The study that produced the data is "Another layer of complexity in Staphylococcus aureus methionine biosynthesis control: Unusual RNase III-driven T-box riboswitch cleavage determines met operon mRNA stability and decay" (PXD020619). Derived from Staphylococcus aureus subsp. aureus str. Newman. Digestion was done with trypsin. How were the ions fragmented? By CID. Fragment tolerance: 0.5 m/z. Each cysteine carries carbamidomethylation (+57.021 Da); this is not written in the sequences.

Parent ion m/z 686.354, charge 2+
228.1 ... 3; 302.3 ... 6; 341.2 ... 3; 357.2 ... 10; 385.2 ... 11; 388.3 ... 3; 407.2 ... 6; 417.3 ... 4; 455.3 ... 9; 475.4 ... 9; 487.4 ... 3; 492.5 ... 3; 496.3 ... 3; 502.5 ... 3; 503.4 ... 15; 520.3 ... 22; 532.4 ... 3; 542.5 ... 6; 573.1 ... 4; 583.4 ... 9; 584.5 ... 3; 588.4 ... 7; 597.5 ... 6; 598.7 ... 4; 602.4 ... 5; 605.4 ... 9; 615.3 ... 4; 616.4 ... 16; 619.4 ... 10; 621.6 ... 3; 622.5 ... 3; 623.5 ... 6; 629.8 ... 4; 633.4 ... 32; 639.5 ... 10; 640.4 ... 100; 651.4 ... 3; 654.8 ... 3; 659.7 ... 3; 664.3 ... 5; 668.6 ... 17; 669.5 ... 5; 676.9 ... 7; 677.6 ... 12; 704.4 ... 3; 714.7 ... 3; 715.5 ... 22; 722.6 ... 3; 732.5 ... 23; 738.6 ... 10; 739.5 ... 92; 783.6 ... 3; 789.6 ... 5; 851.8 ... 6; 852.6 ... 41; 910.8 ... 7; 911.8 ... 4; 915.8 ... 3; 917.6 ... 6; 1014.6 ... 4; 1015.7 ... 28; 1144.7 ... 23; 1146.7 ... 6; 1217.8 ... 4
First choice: LNEYIVGQNDAK(+8.01) (99%)
Theoretical neutral mass: 1370.6921 Da; Matched intensity: 71%; Cleavages seen: 10 of 11; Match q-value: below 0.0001; Protein: ATP-dependent protease ATPase subunit HslU (hslU, A6QGF4); Precursor neutral mass: 1370.693 Da
Peak assignments:
228.1  b(2)
341.2  y(3)
357.2  b(3)
455.3  y(4)
503.4  b(4)-NH3
520.3  b(4)
583.4  y(5)
584.5  y(5) 13C
605.4  a(5)
616.4  b(5)-NH3
623.5  y(6)-NH3
633.4  b(5)
640.4  y(6)
677.6  parent-H2O(2+)
715.5  b(6)-NH3
732.5  b(6)
739.5  y(7)
789.6  b(7)
852.6  y(8)
917.6  b(8)
1014.6  b(9)-NH3
1015.7  y(9)
1144.7  y(10)
1146.7  b(10)
1217.8  b(11)